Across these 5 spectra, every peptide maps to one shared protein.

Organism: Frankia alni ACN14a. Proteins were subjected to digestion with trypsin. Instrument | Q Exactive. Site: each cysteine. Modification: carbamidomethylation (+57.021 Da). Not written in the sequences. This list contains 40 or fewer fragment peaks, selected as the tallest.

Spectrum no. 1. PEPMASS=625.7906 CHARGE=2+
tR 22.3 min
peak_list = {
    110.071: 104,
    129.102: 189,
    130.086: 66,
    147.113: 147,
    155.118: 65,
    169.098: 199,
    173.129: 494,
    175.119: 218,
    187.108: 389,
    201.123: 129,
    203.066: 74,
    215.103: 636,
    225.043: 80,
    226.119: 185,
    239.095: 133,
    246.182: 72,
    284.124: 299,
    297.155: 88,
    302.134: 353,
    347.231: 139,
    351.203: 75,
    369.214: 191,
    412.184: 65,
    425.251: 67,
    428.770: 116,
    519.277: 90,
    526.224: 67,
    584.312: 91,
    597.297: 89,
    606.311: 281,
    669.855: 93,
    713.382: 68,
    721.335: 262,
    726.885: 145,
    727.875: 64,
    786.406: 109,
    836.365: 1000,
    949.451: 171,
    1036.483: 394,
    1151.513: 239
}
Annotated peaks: 147.113 -> y1+ | 246.182 -> y2+ | 347.231 -> y3+ | 519.277 -> y5+ | 606.311 -> y6+ | 721.335 -> y7+ | 836.365 -> y8+ | 949.451 -> y9+ | 1036.483 -> y10+ | 1151.513 -> y11+ | 215.103 -> b2+ | 302.134 -> b3+ | 129.102 -> y1-H2O+ | 130.086 -> y1-NH3+ | 284.124 -> b3-H2O+ | 187.108 -> a2+ | 173.129 -> internal SI-CO | 201.123 -> internal SI | 203.066 -> internal DS
Peptide matches:
  VDSIDDSGDTVK (secure, 99%)

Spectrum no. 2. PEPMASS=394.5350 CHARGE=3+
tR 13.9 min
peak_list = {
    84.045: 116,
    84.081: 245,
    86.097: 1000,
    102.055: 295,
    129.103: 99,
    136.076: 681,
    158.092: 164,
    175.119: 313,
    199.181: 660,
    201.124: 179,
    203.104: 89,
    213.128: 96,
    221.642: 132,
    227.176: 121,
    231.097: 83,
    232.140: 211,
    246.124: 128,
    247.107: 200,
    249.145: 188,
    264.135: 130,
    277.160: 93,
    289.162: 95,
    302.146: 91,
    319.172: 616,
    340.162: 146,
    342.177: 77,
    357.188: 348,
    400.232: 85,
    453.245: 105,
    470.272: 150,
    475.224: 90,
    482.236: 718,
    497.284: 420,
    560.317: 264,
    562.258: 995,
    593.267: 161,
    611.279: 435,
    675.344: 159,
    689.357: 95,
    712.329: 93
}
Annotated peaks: 175.119 -> y1+ | 232.140 -> y2+ | 319.172 -> y3+ | 482.236 -> y4+ | 611.279 -> y5+ | 712.329 -> y6+ | 357.188 -> b3+ | 470.272 -> b4+ | 158.092 -> y1-NH3+ | 302.146 -> y3-NH3+ | 593.267 -> y5-H2O+ | 340.162 -> b3-NH3+ | 453.245 -> b4-NH3+ | 277.160 -> b5-H2O++ | 203.104 -> internal TE-CO | 231.097 -> internal TE | 342.177 -> internal NNI | 84.045 -> E-H2O immonium | 84.081 -> K-NH3 immonium | 86.097 -> L/I immonium | 102.055 -> E immonium | 136.076 -> Y immonium
Peptide matches:
  KNNITEYSGR (secure, 99%)

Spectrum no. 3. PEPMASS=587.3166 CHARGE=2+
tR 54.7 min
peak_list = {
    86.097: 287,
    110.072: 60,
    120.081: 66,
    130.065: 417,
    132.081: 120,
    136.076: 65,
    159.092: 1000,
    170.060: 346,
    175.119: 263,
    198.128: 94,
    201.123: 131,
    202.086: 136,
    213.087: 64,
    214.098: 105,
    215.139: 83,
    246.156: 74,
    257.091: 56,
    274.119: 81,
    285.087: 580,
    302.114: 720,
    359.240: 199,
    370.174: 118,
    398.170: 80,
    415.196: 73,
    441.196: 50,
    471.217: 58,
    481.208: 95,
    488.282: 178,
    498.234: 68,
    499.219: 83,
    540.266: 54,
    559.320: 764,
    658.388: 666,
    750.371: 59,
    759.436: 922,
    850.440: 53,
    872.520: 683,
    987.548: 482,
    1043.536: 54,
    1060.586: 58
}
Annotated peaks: 175.119 -> y1+ | 246.156 -> y2+ | 359.240 -> y3+ | 488.282 -> y4+ | 559.320 -> y5+ | 658.388 -> y6+ | 759.436 -> y7+ | 872.520 -> y8+ | 987.548 -> y9+ | 302.114 -> b2+ | 415.196 -> b3+ | 498.234 -> b4-H2O+ | 274.119 -> a2+ | 201.123 -> internal TV | 215.139 -> internal LT | 86.097 -> L/I immonium | 159.092 -> W immonium
Peptide matches:
  WDLTVAELAR (secure, 99%)

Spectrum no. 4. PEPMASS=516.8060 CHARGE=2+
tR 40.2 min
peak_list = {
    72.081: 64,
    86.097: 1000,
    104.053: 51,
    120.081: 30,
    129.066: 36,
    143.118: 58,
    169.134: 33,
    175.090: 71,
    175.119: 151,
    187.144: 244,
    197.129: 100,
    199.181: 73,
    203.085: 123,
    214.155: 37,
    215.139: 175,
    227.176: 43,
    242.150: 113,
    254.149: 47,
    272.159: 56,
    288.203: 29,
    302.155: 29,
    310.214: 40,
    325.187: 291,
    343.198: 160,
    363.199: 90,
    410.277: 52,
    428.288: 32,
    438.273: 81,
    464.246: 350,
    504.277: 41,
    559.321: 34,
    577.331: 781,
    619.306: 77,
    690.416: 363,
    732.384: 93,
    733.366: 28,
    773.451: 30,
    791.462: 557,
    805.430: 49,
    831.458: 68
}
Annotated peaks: 175.119 -> y1+ | 363.199 -> y3+ | 464.246 -> y4+ | 577.331 -> y5+ | 690.416 -> y6+ | 791.462 -> y7+ | 129.066 -> b2+ | 242.150 -> b3+ | 343.198 -> b4+ | 559.321 -> y5-H2O+ | 773.451 -> y7-H2O+ | 325.187 -> b4-H2O+ | 438.273 -> b5-H2O+ | 214.155 -> a3+ | 187.144 -> internal IT-CO | 197.129 -> internal IT-H2O | 199.181 -> internal IL-CO | 215.139 -> internal IT | 227.176 -> internal IL | 254.149 -> internal GIT-H2O | 272.159 -> internal GIT | 86.097 -> L/I immonium
Peptide matches:
  AGITILTSTR (secure, 99%)

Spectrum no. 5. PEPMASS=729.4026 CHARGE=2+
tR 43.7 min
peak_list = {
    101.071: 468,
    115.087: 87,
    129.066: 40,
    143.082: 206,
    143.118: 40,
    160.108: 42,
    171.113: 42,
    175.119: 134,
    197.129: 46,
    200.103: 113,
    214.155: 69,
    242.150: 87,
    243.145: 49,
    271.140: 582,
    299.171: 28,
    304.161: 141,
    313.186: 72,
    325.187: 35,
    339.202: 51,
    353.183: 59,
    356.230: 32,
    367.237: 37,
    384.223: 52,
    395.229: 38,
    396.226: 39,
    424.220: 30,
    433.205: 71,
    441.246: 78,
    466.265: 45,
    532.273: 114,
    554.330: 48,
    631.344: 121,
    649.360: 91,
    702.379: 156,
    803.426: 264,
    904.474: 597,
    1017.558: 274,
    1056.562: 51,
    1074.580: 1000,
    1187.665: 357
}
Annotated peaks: 175.119 -> y1+ | 304.161 -> y2+ | 433.205 -> y3+ | 532.273 -> y4+ | 631.344 -> y5+ | 702.379 -> y6+ | 803.426 -> y7+ | 904.474 -> y8+ | 1017.558 -> y9+ | 1074.580 -> y10+ | 1187.665 -> y11+ | 143.082 -> b2+ | 271.140 -> b3+ | 384.223 -> b4+ | 441.246 -> b5+ | 554.330 -> b6+ | 1056.562 -> y10-H2O+ | 649.360 -> y12-H2O++ | 424.220 -> b5-NH3+ | 115.087 -> a2+ | 243.145 -> a3+ | 356.230 -> a4+ | 143.118 -> internal LG-CO | 171.113 -> internal LG | 200.103 -> internal AQ | 214.155 -> internal QL-CO | 242.150 -> internal QL | 299.171 -> internal QLG | 313.186 -> internal AQL | 101.071 -> Q immonium
Peptide matches:
  AAQLGLTTAVVEER (secure, 99%)

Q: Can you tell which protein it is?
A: Dihydrolipoyl dehydrogenase (lpd, Q0RJR2).

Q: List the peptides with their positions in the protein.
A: AAQLGLTTAVVEER (6-19), KNNITEYSGR (89-98), AGITILTSTR (211-220), VDSIDDSGDTVK (221-232), WDLTVAELAR (415-424).

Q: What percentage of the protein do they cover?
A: Residues covered: 56; residues in the protein: 450; coverage: 12%.